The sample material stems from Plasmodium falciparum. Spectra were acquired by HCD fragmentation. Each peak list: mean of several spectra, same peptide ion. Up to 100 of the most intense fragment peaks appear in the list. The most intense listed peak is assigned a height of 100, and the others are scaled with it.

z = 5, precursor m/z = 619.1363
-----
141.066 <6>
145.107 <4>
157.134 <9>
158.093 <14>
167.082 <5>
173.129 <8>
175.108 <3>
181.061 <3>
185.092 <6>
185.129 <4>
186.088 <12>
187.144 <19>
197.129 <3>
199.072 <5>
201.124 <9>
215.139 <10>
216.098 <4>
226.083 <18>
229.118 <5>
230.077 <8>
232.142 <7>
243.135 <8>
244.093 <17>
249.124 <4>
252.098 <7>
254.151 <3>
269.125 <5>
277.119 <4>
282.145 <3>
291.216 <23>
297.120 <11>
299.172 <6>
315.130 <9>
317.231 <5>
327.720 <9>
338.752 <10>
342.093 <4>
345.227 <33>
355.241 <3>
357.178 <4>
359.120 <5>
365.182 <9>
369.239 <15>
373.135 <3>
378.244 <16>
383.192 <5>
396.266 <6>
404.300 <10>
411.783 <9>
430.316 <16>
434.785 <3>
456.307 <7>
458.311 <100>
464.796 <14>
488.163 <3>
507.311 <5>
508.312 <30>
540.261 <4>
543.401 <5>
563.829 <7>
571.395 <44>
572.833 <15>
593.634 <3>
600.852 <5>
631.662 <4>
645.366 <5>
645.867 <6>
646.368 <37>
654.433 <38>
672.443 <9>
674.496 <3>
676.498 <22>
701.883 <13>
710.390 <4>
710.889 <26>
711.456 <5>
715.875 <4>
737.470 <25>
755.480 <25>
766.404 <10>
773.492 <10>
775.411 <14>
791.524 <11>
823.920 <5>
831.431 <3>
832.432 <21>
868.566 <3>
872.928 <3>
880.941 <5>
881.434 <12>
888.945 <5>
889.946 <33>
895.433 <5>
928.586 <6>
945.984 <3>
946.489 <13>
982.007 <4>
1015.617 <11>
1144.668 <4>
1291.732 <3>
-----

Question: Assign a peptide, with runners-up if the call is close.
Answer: (itraq4)-SILITTIENALDNEEFESHDK(itraq4)IK(itraq4) - very strong, 99%

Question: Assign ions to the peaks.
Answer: intact tag = 145.107, internal-AL-CO = 157.134, internal-NA-CO = 158.093, internal-AL = 185.129, internal-NA = 186.088, internal-IT-CO = 187.144, internal-IT-H2O = 197.129, internal-LD-CO = 201.124, internal-IT = 215.139, internal-EN-CO = 216.098, internal-EN-H2O = 226.083, internal-LD = 229.118, internal-DN = 230.077, b1 = 232.142, internal-IE = 243.135, internal-EN = 244.093, internal-EF-CO = 249.124, internal-EF = 277.119, y1 = 291.216, internal-ENA-H2O = 297.120, internal-NAL = 299.172, internal-ENA = 315.130, a2 = 317.231, y3++ = 338.752, b2 = 345.227, internal-IEN = 357.178, internal-DNE = 359.120, internal-NEE = 373.135, y4++ = 396.266, y2 = 404.300, a3 = 430.316, b3 = 458.311, y5++ = 464.796, internal-DNEE = 488.163, y6++ = 508.312, a4 = 543.401, y7-H2O++ = 563.829, b4 = 571.395, y7++ = 572.833, y12+++ = 593.634, y8++ = 646.368, b5-H2O = 654.433, b5 = 672.443, y3 = 676.498, y9-H2O++ = 701.883, y9++ = 710.889, b6-H2O = 755.480, y10-H2O++ = 766.404, b6 = 773.492, y10++ = 775.411, y4 = 791.524, y11-NH3++ = 823.920, y11++ = 832.432, b7-H2O = 868.566, y12-H2O++ = 880.941, y12-NH3++ = 881.434, y12++ = 889.946, y5 = 928.586, y13++ = 946.489, y14++ = 982.007, b8 = 1015.617, y7 = 1144.668, y8 = 1291.732

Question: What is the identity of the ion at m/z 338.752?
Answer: You are looking at y3++ at m/z 338.752, which corresponds to the last 3 residues (KIK), charge 2+.